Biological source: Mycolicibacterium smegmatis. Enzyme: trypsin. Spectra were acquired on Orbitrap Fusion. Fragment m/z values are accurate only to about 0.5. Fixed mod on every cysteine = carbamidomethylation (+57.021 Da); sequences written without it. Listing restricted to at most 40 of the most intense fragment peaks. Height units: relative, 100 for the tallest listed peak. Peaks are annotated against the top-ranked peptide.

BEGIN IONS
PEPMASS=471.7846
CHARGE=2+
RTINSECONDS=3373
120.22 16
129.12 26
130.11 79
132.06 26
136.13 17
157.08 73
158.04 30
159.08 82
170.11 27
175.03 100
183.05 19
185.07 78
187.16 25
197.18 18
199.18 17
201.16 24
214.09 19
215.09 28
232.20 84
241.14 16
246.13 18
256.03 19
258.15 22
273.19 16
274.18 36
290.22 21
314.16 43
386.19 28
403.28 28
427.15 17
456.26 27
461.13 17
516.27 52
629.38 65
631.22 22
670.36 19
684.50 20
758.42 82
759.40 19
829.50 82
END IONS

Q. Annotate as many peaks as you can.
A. y1 at 175.03, y2 at 290.22, y3 at 403.28, y4 at 516.27, y5 at 629.38, y6 at 758.42, y7 at 829.50, b2 at 185.07, b3 at 314.16, b4 at 427.15, y2-NH3 at 273.19, y3-NH3 at 386.19, a2 at 157.08, y6 M+1 at 759.40

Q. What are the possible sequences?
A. IAELILDR
P(correct): 99%
Other contenders: nothing close

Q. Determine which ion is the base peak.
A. m/z 175.03 is due to y1, that is, the last residue (R), charge 1+.

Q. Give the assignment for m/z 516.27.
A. Ion y4 is the peak at m/z 516.27: the last 4 residues (ILDR), charge 1+.

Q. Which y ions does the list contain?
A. y1, y2, y3, y4, y5, y6 and y7.

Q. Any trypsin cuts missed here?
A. No.